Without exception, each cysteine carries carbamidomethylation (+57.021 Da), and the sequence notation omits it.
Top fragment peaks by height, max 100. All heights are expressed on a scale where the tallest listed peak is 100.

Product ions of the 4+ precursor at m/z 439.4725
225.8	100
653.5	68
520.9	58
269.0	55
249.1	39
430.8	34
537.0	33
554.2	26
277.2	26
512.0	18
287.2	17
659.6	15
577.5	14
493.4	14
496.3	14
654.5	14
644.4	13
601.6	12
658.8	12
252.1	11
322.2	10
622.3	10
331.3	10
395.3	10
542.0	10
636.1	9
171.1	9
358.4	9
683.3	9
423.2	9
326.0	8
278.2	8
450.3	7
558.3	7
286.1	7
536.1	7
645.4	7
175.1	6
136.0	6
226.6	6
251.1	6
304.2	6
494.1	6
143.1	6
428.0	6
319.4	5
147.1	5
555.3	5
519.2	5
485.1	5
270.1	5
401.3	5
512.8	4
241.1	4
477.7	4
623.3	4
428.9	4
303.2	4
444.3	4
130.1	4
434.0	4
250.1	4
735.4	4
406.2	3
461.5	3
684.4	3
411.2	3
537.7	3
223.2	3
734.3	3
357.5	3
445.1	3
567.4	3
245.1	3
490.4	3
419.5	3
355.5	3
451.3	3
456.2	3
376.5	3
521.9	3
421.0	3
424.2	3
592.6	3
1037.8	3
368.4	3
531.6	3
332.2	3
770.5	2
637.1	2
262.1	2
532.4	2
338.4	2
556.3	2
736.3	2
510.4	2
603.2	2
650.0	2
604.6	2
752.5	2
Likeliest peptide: MHGLDESLHLGDFRK
Estimated confidence: 0.99
Modifications: none | Calculated mass: 1753.8570 Da | Precursor mass error: +2.2 ppm | Share of listed intensity explained: 45% | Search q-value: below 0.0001 | Order not shown by the fragments: L8-H9, G11-D12
Peak identities:
225.8 → y3^2+
653.5 → b12^2+
269.0 → b2
537.0 → y9^2+
554.2 → b5
493.4 → y8^2+
496.3 → y13^3+
644.4 → b12-18^2+
601.6 → y10^2+
658.8 → y11^2+
622.3 → y5
542.0 → y14^3+
358.4 → y9^3+
683.3 → b6
326.0 → b3
450.3 → y3
147.1 → y1
555.3 → b5 13C
241.1 → a2
623.3 → y5 13C
303.2 → y2
735.4 → y6
684.4 → b6 13C
451.3 → y3 13C
770.5 → b7

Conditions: The sample originates from Cutibacterium granulosum DSM 20700. Proteins were digested with trypsin. Measured on Orbitrap Fusion Lumos (CID). Low-resolution MS/MS; allow 0.5 m/z on fragment masses.